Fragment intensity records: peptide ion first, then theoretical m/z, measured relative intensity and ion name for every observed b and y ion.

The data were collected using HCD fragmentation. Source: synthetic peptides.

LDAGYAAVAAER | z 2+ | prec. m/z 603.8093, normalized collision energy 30
175.119/7.0 = y1
229.118/55.0 = b2
300.155/13.0 = b3
304.162/4.0 = y2
357.177/18.0 = b4
375.199/9.0 = y3
446.236/31.0 = y4
489.754/1.0 = y10(2+)
520.240/6.0 = b5
545.304/35.0 = y5
591.277/4.0 = b6
616.341/69.0 = y6
662.314/4.0 = b7
687.378/100.0 = y7
761.383/2.0 = b8
832.420/2.0 = b9
850.442/26.0 = y8
907.463/43.0 = y9
978.500/41.0 = y10
1093.527/16.0 = y11

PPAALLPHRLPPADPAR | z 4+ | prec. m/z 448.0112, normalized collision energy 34
172.108/9.0 = y3(2+)
175.119/29.0 = y1
195.113/3.0 = b2
246.156/6.0 = y2
266.150/5.0 = b3
318.527/5.0 = b9(3+)
337.187/14.0 = b4
343.209/100.0 = y3
356.222/9.0 = b10(3+)
362.193/3.0 = y7(2+)
388.573/7.0 = b11(3+)
399.237/2.0 = b8(2+)
409.563/4.0 = y11(3+)
420.924/1.0 = b12(3+)
447.258/2.0 = y12(3+)
450.271/29.0 = b5
458.236/9.0 = y4
477.288/13.0 = b9(2+)
482.945/1.0 = b14(3+)
496.785/3.0 = y9(2+)
529.273/7.0 = y5
533.830/19.0 = b10(2+)
563.355/12.0 = b6
565.315/6.0 = y10(2+)
613.841/29.0 = y11(2+)
626.326/9.0 = y6
666.401/1.0 = b13(2+)
670.383/3.0 = y12(2+)
723.378/6.0 = y7
723.914/4.0 = b14(2+)
726.925/3.0 = y13(2+)
762.444/8.0 = y14(2+)
797.962/5.0 = y15(2+)
836.462/2.0 = y8

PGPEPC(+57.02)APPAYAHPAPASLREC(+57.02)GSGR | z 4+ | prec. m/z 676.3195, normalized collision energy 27
155.081/5.0 = b2
252.134/1.0 = b3
381.177/27.0 = b4
453.226/1.0 = y13(3+)
498.913/6.0 = y14(3+)
522.592/1.0 = y15(3+)
595.291/7.0 = y11(2+)
630.809/4.0 = y12(2+)
632.976/1.0 = y18(3+)
665.327/35.0 = y19(3+)
673.303/17.0 = b13(2+)
679.336/100.0 = y13(2+)
689.006/6.0 = y20(3+)
709.297/7.0 = b7
742.349/2.0 = y21(3+)
747.865/9.0 = y14(2+)
757.348/2.0 = b15(2+)
774.700/49.0 = y22(3+)
783.384/4.0 = y15(2+)
864.915/2.0 = y16(2+)
900.434/2.0 = y17(2+)
948.960/5.0 = y18(2+)
974.440/4.0 = b10
997.487/10.0 = y19(2+)
1033.005/4.0 = y20(2+)
1137.503/2.0 = b11
1208.541/9.0 = b12

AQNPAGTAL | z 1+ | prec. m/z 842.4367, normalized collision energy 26
200.103/6.0 = b2
314.146/12.0 = b3
411.199/4.0 = b4
482.236/16.0 = b5
529.298/100.0 = y6
539.257/10.0 = b6
640.305/30.0 = b7
643.341/29.0 = y7
711.342/30.0 = b8

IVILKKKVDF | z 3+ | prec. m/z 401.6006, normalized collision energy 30
166.086/13.0 = y1
213.160/44.0 = b2
281.113/15.0 = y2
326.244/5.0 = b3
380.182/1.0 = y3
382.737/14.0 = y6(2+)
439.279/48.0 = y7(2+)
495.821/83.0 = y8(2+)
508.277/14.0 = y4
545.355/100.0 = y9(2+)
636.372/27.0 = y5
764.466/37.0 = y6
877.551/32.0 = y7
990.635/2.0 = y8

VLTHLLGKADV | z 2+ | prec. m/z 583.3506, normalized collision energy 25
118.086/6.0 = y1
213.160/23.0 = b2
233.113/16.0 = y2
304.150/8.0 = y3
314.207/9.0 = b3
426.751/40.0 = y8(2+)
431.779/8.0 = b8(2+)
432.245/3.0 = y4
451.266/18.0 = b4
467.298/26.0 = b9(2+)
477.274/93.0 = y9(2+)
489.267/34.0 = y5
524.811/100.0 = b10(2+)
533.816/66.0 = y10(2+)
564.350/32.0 = b5
602.351/38.0 = y6
677.434/22.0 = b6
715.435/24.0 = y7
734.456/5.0 = b7
852.494/14.0 = y8
862.551/10.0 = b8
933.588/6.0 = b9
953.541/17.0 = y9
1048.615/3.0 = b10
1066.625/2.0 = y10

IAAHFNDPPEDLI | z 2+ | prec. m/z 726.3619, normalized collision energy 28
132.102/9.0 = y1
185.128/6.0 = b2
245.186/23.0 = y2
393.224/8.0 = b4
433.711/10.0 = b8(2+)
482.238/10.0 = b9(2+)
540.293/9.0 = b5
546.759/15.0 = b10(2+)
586.308/6.0 = y5
604.273/69.0 = b11(2+)
654.336/13.0 = b6
660.815/24.0 = b12(2+)
683.361/30.0 = y6
769.363/100.0 = b7
866.416/27.0 = b8
1092.511/13.0 = b10
1207.538/59.0 = b11
1320.622/7.0 = b12

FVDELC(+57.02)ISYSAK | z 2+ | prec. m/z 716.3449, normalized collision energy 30
147.113/6.0 = y1
218.150/5.0 = y2
247.144/33.0 = b2
305.182/14.0 = y3
362.171/20.0 = b3
468.245/14.0 = y4
471.242/1.0 = y8(2+)
491.214/11.0 = b4
555.277/36.0 = y5
604.298/3.0 = b5
668.361/20.0 = y6
764.328/1.0 = b6
828.392/57.0 = y7
941.476/36.0 = y8
1070.519/21.0 = y9
1185.546/100.0 = y10
1284.614/6.0 = y11

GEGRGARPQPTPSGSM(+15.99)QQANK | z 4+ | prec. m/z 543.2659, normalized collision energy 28
147.113/15.0 = y1
230.629/1.0 = y4(2+)
261.156/19.0 = y2
294.659/3.0 = y5(2+)
303.827/1.0 = b9(3+)
332.193/25.0 = y3
336.177/4.0 = b10(3+)
368.176/16.0 = y6(2+)
369.860/15.0 = b11(3+)
402.211/2.0 = b12(3+)
411.692/10.0 = y7(2+)
440.203/4.0 = y8(2+)
455.236/20.0 = b9(2+)
460.251/19.0 = y4
479.239/2.0 = b15(3+)
528.253/6.0 = b6
532.245/8.0 = y10(2+)
554.286/71.0 = b11(2+)
570.937/10.0 = b17(3+)
588.310/37.0 = y5
613.624/5.0 = b18(3+)
631.296/4.0 = y12(2+)
637.303/16.0 = b19(3+)
646.329/42.0 = b13(2+)
674.839/100.0 = b14(2+)
684.354/2.0 = b7
718.355/72.0 = b15(2+)
735.345/18.0 = y6
791.873/33.0 = b16(2+)
822.377/4.0 = y7
855.902/10.0 = b17(2+)
879.399/6.0 = y8
919.932/2.0 = b18(2+)
966.431/5.0 = y9
1063.484/1.0 = y10

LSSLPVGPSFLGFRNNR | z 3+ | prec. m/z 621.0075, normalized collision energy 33
175.119/2.0 = y1
201.123/7.0 = b2
288.155/4.0 = b3
403.205/1.0 = y3
604.320/7.0 = y10(2+)
632.831/27.0 = y11(2+)
682.365/13.0 = y12(2+)
730.891/100.0 = y13(2+)
787.434/3.0 = y14(2+)
830.950/11.0 = y15(2+)
874.466/8.0 = y16(2+)

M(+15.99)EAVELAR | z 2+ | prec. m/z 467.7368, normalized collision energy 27
175.119/11.0 = y1
246.156/12.0 = y2
277.085/51.0 = b2
294.179/3.0 = y5(2+)
348.122/46.0 = b3
359.240/32.0 = y3
447.191/7.0 = b4
488.283/72.0 = y4
576.233/2.0 = b5
587.351/72.0 = y5
658.388/100.0 = y6
787.431/18.0 = y7

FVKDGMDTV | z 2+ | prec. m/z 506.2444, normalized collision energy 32
118.086/68.0 = y1
219.134/26.0 = y2
247.144/27.0 = b2
334.161/3.0 = y3
375.239/3.0 = b3
397.181/11.0 = b7(2+)
447.705/10.0 = b8(2+)
490.266/15.0 = b4
547.287/5.0 = b5
637.250/3.0 = y6
678.328/14.0 = b6
765.345/100.0 = y7
793.355/57.0 = b7
864.413/18.0 = y8
894.403/16.0 = b8

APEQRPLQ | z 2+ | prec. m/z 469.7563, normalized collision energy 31
147.076/21.0 = y1
169.097/10.0 = b2
357.213/9.0 = y3
434.238/100.0 = y7(2+)
513.314/10.0 = y4
641.373/54.0 = y5
770.416/84.0 = y6
792.436/7.0 = b7
867.468/12.0 = y7

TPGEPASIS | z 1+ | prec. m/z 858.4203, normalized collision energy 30
199.108/6.0 = b2
256.129/38.0 = b3
385.172/51.0 = b4
474.256/100.0 = y5
553.262/14.0 = b6
640.294/18.0 = b7
753.378/28.0 = b8
757.373/9.0 = y8